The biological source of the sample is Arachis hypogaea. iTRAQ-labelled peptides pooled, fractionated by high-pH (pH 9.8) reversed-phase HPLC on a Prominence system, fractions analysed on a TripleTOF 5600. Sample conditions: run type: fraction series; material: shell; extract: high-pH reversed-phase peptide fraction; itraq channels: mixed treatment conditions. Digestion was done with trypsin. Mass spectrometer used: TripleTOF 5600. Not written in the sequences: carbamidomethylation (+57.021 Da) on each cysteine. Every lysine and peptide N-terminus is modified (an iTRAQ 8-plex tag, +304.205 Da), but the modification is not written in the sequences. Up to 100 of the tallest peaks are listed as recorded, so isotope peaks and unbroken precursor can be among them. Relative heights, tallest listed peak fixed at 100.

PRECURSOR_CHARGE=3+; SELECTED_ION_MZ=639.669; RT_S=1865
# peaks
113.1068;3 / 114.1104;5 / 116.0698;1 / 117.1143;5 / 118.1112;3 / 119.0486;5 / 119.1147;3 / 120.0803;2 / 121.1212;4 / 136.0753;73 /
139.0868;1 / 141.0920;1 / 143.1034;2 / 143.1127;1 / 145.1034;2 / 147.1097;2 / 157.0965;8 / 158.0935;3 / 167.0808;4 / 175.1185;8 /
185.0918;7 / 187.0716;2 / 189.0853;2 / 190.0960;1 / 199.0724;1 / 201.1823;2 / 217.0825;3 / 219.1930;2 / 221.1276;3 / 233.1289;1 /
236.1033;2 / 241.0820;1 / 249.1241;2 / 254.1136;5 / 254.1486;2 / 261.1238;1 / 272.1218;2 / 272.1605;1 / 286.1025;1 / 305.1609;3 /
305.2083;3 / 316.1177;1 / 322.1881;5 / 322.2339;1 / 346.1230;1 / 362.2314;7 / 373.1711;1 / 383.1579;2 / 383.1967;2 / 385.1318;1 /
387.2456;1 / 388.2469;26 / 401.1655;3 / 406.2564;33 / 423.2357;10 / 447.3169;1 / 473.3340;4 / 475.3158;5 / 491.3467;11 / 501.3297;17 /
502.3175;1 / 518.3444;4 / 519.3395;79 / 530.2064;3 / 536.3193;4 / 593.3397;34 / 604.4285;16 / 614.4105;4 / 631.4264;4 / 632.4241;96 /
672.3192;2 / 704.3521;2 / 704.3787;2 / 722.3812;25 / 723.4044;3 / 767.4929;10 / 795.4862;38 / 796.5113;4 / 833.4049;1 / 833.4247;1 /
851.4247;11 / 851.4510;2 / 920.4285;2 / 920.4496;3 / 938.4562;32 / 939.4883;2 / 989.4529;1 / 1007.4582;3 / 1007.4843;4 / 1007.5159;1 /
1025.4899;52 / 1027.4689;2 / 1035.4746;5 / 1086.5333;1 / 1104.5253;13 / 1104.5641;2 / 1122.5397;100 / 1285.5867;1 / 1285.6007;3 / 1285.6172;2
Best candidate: TLLYPSSEEGLTFR - 99%
Chemical formula: C80[13C]7H137N20[15N]O27; Calculated mass: 1916.0198 Da; Share of listed intensity explained: 85%; Cleavages seen: 13 of 13; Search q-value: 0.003; Precursor neutral mass: 1915.985 Da; Cleavage: one end was not made by the enzyme; Order not fixed by the main ion series: none
Interpreted peaks: 113.11 reporter ion, 114.11 reporter ion, 117.11 reporter ion, 118.11 reporter ion, 119.11 reporter ion, 121.12 reporter ion, 136.08 immonium Y, 157.10 int(PS-CO), 158.09 y1-NH3+, 167.08 int(PS-H2O), 175.12 y1+, 185.09 int(PS), 187.07 int(EG), 189.09 int(SE-CO), 199.07 int(SE-H2O), 217.08 int(SE), 221.13 int(TF-CO), 233.13 int(YP-CO), 249.12 int(TF), 254.11 int(PSS-H2O), 254.15 int(GLT-H2O), 261.12 int(YP), 272.12 int(PSS), 272.16 int(GLT), 305.16 y2-NH3+, 322.19 y2+, 346.12 int(SEE), 401.17 int(PSSE), 406.26 b1+, 423.24 y3+, 491.35 a2+, 501.33 b2-H2O+, 519.34 b2+, 530.21 int(PSSEE), 536.32 y4+, 593.34 y5+, 604.43 a3+, 614.41 b3-H2O+, 632.42 b3+, 704.38 y6-H2O+, 722.38 y6+, 767.49 a4+, 795.49 b4+, 833.42 y7-H2O+, 851.42 y7+, 920.45 y8-H2O+, 938.46 y8+, 1007.48 y9-H2O+, 1025.49 y9+, 1104.53 y10-H2O+, 1122.54 y10+, 1285.60 y11+